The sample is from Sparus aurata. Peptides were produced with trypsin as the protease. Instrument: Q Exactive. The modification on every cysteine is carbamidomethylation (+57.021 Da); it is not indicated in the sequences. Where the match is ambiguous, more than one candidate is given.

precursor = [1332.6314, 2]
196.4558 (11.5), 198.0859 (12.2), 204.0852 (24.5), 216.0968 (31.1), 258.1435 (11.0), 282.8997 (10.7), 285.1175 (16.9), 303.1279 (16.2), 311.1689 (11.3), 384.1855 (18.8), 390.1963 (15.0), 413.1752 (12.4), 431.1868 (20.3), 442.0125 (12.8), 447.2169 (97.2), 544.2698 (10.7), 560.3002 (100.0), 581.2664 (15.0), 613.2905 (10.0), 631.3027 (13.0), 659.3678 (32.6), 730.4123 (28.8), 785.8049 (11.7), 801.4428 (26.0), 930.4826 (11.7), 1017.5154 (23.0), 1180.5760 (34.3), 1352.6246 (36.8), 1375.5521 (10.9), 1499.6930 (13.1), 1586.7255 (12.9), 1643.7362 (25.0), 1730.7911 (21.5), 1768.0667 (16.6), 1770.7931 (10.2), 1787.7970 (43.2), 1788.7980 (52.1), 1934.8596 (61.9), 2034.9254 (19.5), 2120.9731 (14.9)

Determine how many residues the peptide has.
26 residues.

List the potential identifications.
ISQSQSVFGSGSFGDYSEAAVIGNEK, 99%

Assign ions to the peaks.
internal-SQ-H2O (198.09); internal-SQ (216.10); y2-H2O (258.14); internal-SQS-H2O (285.12); internal-SQS (303.13); b3-H2O (311.17); y3 (390.20); internal-SQSQ (431.19); y4 (447.22); b5 (544.27); y5 (560.30); b6-H2O (613.29); b6 (631.30); y6 (659.37); y7 (730.41); y8 (801.44); y9 (930.48); y10 (1017.52); y11 (1180.58); y13 (1352.62); y14 (1499.69); y15 (1586.73); y16 (1643.74); y17 (1730.79); y18 (1787.80); y18 iso1 (1788.80); y21 (2120.97)

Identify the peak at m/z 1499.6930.
The peak at m/z 1499.6930 belongs to y14, i.e. the last 14 residues (FGDYSEAAVIGNEK), charge 1+.

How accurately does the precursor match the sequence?
The theoretical value, m/z 1332.6248, yields a relative error of +4.9 ppm.